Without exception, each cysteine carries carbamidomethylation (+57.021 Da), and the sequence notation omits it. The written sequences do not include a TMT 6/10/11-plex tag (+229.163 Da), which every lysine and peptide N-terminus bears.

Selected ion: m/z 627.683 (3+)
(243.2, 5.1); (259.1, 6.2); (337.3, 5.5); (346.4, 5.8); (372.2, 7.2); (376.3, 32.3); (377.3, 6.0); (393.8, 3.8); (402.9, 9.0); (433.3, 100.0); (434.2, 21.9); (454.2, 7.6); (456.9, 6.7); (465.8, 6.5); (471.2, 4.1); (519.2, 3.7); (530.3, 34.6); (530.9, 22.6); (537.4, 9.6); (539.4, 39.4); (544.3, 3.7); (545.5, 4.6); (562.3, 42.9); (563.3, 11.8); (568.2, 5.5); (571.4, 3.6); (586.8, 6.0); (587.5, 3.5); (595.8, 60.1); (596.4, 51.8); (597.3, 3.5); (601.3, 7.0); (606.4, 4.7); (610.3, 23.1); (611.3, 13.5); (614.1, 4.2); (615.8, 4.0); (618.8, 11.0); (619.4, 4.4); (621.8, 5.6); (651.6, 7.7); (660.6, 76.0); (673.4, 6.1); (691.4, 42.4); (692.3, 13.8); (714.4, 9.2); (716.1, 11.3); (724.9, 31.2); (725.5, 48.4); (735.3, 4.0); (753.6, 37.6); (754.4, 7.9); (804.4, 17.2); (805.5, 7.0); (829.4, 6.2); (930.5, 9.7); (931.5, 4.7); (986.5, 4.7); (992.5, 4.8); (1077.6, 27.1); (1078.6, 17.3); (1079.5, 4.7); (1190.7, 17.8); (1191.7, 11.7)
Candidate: NSGLLDTFIEEGK [0.99]
Chemical formula: C78[13C]8H139N17[15N]2O27 | Calculated monoisotopic mass: 1880.0297 Da | Matched intensity: 72% | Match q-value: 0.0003 | Species: Rattus norvegicus
Peak assignments: 346.4 -> y(4)++, 376.3 -> y(1), 377.3 -> y(1) 13C, 402.9 -> y(5)++, 433.3 -> y(2), 434.2 -> y(2) 13C, 456.9 -> b(7)-H2O++, 465.8 -> b(7)++, 471.2 -> b(3)-NH3, 530.3 -> b(8)-H2O++, 539.4 -> b(8)++, 544.3 -> y(3)-H2O, 562.3 -> y(3), 563.3 -> y(3) 13C, 586.8 -> b(9)-H2O++, 595.8 -> b(9)++, 601.3 -> b(4), 660.6 -> b(10)++, 673.4 -> y(4)-H2O, 691.4 -> y(4), 692.3 -> y(4) 13C, 714.4 -> b(5), 716.1 -> b(11)-H2O++, 724.9 -> b(11)++, 753.6 -> b(12)++, 804.4 -> y(5), 805.5 -> y(5) 13C, 829.4 -> b(6), 930.5 -> b(7), 931.5 -> b(7) 13C, 1077.6 -> b(8), 1078.6 -> b(8) 13C, 1190.7 -> b(9), 1191.7 -> b(9) 13C

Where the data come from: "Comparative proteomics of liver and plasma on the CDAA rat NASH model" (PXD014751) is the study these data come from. Organism(s): Rattus norvegicus. Sample details: strain: Han Wistar (RjHan:WI); time: 12 weeks on diet; diet: CDAA and CSAA animals mixed in one TMT plex. The peptides result from digestion with trypsin. Fragmentation: CID; instrument: Orbitrap Fusion Lumos. Fragment m/z values are accurate only to about 0.5.